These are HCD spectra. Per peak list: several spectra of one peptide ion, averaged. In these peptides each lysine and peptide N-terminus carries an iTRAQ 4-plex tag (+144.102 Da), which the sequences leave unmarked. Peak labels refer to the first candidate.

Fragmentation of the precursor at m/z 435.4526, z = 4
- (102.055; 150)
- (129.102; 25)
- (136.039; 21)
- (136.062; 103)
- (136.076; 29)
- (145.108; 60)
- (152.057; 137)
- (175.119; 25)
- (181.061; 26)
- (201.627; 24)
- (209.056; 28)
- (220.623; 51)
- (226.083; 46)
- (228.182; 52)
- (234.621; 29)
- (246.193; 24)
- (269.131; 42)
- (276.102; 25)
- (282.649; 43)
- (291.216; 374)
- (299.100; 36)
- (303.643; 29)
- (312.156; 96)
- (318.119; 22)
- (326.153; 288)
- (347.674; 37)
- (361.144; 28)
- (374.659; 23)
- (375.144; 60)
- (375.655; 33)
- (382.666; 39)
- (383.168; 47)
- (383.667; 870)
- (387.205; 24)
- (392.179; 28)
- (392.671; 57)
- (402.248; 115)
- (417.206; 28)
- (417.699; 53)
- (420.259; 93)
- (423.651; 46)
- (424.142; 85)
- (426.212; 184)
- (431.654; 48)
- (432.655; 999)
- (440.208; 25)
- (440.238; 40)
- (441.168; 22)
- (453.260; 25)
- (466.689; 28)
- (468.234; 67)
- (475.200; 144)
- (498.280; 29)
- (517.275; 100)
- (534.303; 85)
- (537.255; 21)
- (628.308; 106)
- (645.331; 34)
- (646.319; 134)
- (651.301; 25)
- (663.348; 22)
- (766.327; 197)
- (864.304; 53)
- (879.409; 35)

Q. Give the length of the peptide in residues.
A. Its length is 12 residues.

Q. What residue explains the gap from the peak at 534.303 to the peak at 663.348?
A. They sit 129.045 apart, and that matches glutamate (E) (residue mass 129.043).

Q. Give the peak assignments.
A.
102.055,imm. E
145.108,tag ion
201.627,y2-H2O^2
234.621,b3^2
269.131,b4-H3PO4^2
291.216,y1
318.119,b4^2
326.153,b5-H3PO4^2
375.144,b5^2
383.667,b6-H3PO4^2
402.248,y2-H2O
420.259,y2
423.651,b6-H2O^2
424.142,b6-NH3^2
432.655,b6^2
440.208,b7-H3PO4^2
440.238,a3
468.234,b3
517.275,y3-NH3
534.303,y3
537.255,b4-H3PO4
645.331,y4-H2O
646.319,y4-NH3
651.301,b5-H3PO4
663.348,y4
766.327,b6-H3PO4
864.304,b6
879.409,b7-H3PO4

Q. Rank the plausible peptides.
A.
1) EGHS[Phospho]NDIVENEK	high, 99%